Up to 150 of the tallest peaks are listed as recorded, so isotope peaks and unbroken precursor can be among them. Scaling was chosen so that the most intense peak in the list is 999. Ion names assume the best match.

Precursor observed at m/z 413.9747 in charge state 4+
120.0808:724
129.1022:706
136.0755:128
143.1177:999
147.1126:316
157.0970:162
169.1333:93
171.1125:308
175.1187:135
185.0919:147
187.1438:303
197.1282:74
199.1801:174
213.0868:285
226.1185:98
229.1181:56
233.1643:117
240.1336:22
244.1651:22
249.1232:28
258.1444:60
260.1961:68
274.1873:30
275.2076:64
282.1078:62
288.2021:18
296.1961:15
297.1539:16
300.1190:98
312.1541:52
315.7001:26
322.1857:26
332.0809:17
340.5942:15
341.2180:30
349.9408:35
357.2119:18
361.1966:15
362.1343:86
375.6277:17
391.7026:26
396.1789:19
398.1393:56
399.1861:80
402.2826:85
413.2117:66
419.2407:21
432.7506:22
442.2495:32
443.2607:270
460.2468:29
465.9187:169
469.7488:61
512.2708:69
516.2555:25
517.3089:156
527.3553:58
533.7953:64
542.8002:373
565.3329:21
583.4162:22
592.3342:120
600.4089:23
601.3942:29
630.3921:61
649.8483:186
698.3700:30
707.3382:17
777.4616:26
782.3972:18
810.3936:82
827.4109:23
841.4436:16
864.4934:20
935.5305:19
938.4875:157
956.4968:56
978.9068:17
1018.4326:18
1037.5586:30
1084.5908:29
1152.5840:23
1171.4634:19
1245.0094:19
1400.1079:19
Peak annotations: 175.12 y(1), 274.19 y(2), 402.28 y(3), 517.31 y(4), 630.39 y(5), 315.70 y(5)(2+), 777.46 y(6), 864.49 y(7), 432.75 y(7)(2+), 935.53 y(8), 197.13 b(2)-18, 312.15 b(3)-17, 187.14 a(2), 357.21 internal IDK, 120.08 Imm-F
Peptide call: TLNNQFASFIDKVR, probability 0.99
Formula: C74H117N21O22
Error: +0.9 ppm
Cleavages seen: 8 of 13

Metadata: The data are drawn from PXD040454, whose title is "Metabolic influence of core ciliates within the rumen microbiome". Species sampled: Capra hircus. Conditions of this sample: material: rumen fluid. Proteolysis: trypsin. Acquired on Q Exactive HF.